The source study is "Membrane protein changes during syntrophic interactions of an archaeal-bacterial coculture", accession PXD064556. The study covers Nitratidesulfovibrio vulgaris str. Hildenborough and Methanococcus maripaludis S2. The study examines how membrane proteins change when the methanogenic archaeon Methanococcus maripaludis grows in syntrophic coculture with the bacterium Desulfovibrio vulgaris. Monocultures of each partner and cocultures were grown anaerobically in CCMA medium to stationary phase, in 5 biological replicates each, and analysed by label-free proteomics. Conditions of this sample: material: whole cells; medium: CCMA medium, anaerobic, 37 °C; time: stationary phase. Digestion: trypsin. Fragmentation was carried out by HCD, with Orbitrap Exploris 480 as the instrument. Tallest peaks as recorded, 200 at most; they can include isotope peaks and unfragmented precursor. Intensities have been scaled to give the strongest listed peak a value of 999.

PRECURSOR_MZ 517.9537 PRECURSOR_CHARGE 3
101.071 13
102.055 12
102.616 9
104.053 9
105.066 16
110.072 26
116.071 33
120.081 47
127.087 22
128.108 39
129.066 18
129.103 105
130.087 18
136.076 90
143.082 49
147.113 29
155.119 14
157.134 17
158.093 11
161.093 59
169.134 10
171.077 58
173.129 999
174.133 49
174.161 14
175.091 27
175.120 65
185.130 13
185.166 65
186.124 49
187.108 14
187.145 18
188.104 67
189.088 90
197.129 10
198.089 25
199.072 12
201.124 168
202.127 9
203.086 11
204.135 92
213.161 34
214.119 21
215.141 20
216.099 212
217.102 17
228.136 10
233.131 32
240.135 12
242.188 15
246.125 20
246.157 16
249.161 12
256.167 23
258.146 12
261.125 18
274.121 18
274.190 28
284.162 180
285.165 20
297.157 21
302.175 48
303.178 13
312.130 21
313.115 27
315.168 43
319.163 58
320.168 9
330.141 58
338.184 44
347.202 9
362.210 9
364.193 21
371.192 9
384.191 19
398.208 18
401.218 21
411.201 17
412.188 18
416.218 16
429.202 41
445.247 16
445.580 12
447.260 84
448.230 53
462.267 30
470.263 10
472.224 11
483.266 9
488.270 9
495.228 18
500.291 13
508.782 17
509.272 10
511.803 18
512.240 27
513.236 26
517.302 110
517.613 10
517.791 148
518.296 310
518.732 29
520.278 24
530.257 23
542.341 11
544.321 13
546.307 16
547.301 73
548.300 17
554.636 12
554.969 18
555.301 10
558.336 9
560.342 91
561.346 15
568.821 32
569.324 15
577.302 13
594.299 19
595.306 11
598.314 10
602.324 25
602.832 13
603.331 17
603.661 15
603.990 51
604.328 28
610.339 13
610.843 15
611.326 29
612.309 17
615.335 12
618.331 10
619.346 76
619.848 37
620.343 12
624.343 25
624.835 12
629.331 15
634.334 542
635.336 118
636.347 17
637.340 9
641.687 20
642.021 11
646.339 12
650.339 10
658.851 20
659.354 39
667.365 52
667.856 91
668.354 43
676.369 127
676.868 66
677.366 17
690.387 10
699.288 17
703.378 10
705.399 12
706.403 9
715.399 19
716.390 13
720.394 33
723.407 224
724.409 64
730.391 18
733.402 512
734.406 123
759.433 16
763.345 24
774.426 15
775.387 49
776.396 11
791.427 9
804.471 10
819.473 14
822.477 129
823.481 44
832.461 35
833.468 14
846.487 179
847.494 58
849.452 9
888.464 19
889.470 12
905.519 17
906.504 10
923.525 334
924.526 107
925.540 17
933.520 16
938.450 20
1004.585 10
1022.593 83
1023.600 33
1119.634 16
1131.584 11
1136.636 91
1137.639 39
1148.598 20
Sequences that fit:
1) SINTNVTVYLKDGK	0.99
Mods: none
Theoretical neutral mass: 1550.8304 Da
Error: +5.7 ppm
Matched intensity: 47%
Cleavages seen: 12 of 13
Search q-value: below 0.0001
From protein: Putative snRNP Sm-like protein (MMP1148, Q6LY45)
Location: 14-27
Peak identities: y1-H2O = 129.103, y1-NH3 = 130.087, immonium Y = 136.076, y1 = 147.113, a2 = 173.129, a2 M+1 = 174.133, y2-H2O = 186.124, y2-NH3 = 187.108, internal NT-CO = 188.104, internal NT-H2O = 198.089, b2 = 201.124, b2 M+1 = 202.127, y2 = 204.135, internal NV = 214.119, internal NT = 216.099, internal NT M+1 = 217.102, internal IN = 228.136, internal LK = 242.188, b3-H2O = 297.157, internal NTN-H2O = 312.130, b3 = 315.168, y3 = 319.163, y3 M+1 = 320.168, internal NTN = 330.141, y6++ = 362.210, b4-H2O = 398.208, b4 = 416.218, y4 = 447.260, y8++ = 462.267, y9++ = 511.803, b5-NH3 = 513.236, internal YLKD = 520.278, b5 = 530.257, y5 = 560.342, y5 M+1 = 561.346, y10++ = 568.821, y10++ M+1 = 569.324, y11-H2O++ = 610.339, y11-H2O++ M+1 = 610.843, y11++ = 619.346, y11++ M+1 = 619.848, b6 = 629.331, y12-H2O++ = 667.365, y12-NH3++ = 667.856, y12-NH3++ M+1 = 668.354, y12++ = 676.369, y12++ M+1 = 676.868, y12++ M+2 = 677.366, b13++ = 703.378, y6-H2O = 705.399, y6-H2O M+1 = 706.403, y6 = 723.407, y6 M+1 = 724.409, y7-H2O = 804.471, y7 = 822.477, y7 M+1 = 823.481, y8-H2O = 905.519, y8-NH3 = 906.504, y8 = 923.525, y8 M+1 = 924.526, y9-H2O = 1004.585, y9 = 1022.593, y9 M+1 = 1023.600, y10 = 1136.636, y10 M+1 = 1137.639